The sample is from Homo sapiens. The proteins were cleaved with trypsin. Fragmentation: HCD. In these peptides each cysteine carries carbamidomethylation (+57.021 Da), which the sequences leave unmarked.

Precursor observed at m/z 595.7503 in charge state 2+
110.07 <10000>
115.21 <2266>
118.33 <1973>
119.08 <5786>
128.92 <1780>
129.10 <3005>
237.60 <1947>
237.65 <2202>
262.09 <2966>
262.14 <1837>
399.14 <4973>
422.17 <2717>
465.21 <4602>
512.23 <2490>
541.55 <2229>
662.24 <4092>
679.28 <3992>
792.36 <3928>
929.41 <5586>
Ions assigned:
- imm. H, 110.07
- y(1)-18, 129.10
- b(2), 262.09
- y(2), 262.14
- b(3), 399.14
- y(3), 422.17
- y(7)^2, 465.21
- b(4), 512.23
- y(5)-17, 662.24
- y(5), 679.28
- y(6), 792.36
- y(7), 929.41
Candidate: TCHIQECDK (very strong, 99%)
Modified residues: only the fixed ones
Calculated mass: 1189.4856 Da
Taxon: Homo sapiens
Order taken from the database: T1-C2, Q5-E6, D8-K9